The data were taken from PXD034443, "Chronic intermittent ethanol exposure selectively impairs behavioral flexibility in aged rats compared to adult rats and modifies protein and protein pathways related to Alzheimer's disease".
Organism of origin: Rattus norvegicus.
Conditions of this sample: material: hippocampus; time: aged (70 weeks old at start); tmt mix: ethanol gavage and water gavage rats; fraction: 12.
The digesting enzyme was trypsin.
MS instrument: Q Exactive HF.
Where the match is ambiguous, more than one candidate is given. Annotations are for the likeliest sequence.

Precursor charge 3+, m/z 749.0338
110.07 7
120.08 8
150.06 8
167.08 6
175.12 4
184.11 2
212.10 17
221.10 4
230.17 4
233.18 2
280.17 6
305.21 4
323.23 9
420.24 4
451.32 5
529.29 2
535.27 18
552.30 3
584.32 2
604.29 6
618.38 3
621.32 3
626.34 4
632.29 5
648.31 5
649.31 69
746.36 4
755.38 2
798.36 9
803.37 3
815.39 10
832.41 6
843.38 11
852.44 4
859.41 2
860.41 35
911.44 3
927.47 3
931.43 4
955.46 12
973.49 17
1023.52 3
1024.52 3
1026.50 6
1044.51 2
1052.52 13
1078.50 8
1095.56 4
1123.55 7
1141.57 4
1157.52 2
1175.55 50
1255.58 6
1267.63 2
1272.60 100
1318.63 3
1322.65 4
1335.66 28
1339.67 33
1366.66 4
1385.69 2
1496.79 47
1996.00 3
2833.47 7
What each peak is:
Imm-F: 120.08
y1: 150.06
int NP-28: 184.11
int NP: 212.10
y2: 221.10
whole tag: 305.21
b1: 420.24
int PFQR: 529.29
b2: 535.27
a3: 621.32
int PPFQR: 626.34
b3-17: 632.29
b3: 649.31
b4: 746.36
int PFQRPE: 755.38
y7: 803.37
a5: 832.41
b5-17: 843.38
b5: 860.41
y8: 931.43
b6: 973.49
y9: 1078.50
y10: 1175.55
y11-17: 1255.58
y11: 1272.60
y12: 1385.69
ID: (tmtpro)-DDNPNLPPFQRPEAEAM
Confidence: 0.99
Mods: a TMTpro tag on the N-terminus; Calculated mass: 2244.0806 Da; Precursor error: -0.4 ppm; Backbone bonds with an ion: 12 of 16; Measured neutral mass: 2244.080 Da; Peptide ends: one end was not made by the enzyme; Residues whose order the peaks leave open: R11-E15